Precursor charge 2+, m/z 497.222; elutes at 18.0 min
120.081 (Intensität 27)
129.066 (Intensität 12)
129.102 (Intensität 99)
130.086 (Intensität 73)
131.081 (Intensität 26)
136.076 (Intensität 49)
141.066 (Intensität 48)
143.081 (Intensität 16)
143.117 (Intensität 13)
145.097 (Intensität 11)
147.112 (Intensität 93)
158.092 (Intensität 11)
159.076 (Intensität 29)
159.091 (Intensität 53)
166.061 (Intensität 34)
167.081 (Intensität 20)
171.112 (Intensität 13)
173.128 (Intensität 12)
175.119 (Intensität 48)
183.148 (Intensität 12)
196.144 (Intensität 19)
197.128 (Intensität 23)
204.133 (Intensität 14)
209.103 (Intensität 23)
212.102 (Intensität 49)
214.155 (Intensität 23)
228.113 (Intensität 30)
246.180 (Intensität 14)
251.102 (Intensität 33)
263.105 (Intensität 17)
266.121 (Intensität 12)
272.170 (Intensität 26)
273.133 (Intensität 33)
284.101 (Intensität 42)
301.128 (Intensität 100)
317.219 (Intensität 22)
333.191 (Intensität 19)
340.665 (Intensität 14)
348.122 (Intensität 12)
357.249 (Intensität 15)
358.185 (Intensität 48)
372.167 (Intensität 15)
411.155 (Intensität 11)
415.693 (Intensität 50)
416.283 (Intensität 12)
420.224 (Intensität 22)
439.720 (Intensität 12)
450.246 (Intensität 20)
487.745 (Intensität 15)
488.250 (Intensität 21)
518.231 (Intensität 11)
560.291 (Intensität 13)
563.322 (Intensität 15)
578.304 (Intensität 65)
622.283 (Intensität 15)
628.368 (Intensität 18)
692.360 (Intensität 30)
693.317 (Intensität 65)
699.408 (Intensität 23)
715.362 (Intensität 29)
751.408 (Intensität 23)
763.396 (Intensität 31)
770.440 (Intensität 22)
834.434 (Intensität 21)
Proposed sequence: YHASDSWK, very strong
Modifications: none; Backbone bonds with an ion: 6 of 7; Protein match: Spermatogenesis-associated protein 1 (Spata1, Q9D5R4); Residues: 314-321; Organism: Mus musculus; Measured neutral mass: 992.429 Da
Ion assignments: [(147.112, "y1"), (333.191, "y2"), (420.224, "y3"), (622.283, "y5"), (693.317, "y6"), (415.693, "y7^2+"), (301.128, "b2"), (372.167, "b3"), (129.102, "y1-H2O"), (130.086, "y1-NH3"), (273.133, "a2"), (136.076, "immonium Y"), (159.091, "immonium W")]

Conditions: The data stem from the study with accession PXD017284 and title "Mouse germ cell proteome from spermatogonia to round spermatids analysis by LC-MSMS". The sample analysed here came from Mus musculus. Sample conditions: material: male germ cells; time: round spermatids; fraction: fraction 1. Protease for the digest: trypsin. How were the spectra acquired? On Q Exactive HF, using HCD.